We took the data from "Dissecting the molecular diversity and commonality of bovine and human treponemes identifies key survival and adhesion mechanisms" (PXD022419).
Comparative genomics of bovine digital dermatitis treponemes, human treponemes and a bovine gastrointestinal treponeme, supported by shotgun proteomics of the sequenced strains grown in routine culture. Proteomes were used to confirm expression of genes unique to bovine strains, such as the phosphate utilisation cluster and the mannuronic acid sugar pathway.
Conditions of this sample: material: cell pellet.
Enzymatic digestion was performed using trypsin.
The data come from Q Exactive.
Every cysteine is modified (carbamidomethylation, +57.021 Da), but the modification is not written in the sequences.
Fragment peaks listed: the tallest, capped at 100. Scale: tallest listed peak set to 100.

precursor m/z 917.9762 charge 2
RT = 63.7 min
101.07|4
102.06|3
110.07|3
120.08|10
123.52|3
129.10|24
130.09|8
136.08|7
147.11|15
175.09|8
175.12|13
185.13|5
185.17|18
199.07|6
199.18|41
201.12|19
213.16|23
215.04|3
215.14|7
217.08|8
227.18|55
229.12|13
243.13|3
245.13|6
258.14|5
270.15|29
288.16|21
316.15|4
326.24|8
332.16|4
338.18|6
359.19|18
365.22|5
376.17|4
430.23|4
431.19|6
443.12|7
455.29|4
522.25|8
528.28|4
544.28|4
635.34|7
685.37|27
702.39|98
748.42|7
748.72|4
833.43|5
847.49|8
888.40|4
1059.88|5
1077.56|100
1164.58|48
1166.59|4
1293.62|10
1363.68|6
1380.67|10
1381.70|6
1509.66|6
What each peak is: [(175.12, "y1 +R"), (338.18, "y2 +Y"), (702.39, "y6"), (833.43, "y7 +M"), (1077.56, "y9 +PF"), (1164.58, "y10 +S"), (1293.62, "y11 +E"), (1380.67, "y12 +S"), (227.18, "b2 +IL"), (326.24, "b3 +V"), (455.29, "b4 +E"), (685.37, "y6-NH3"), (199.18, "a2"), (185.17, "internal LV-CO"), (199.07, "internal ES-H2O"), (201.12, "internal VE-CO"), (213.16, "internal LV"), (217.08, "internal ES"), (229.12, "internal VE"), (245.13, "internal PF"), (316.15, "internal VES"), (332.16, "internal SPF"), (365.22, "internal PPAV"), (376.17, "internal PFM"), (528.28, "internal PPAVY"), (102.06, "imm E"), (120.08, "imm F"), (136.08, "imm Y")]
Call: ILVESESPFMPPAVYR (confident, 99%)
Formula: C85H131N19O24S
Monoisotopic mass: 1833.9335 Da
Error: +2.4 ppm
Explained intensity: 70%
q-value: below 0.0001
Neutral mass: 1833.938 Da
Order not fixed by the main ion series: P8-F9, P11-V14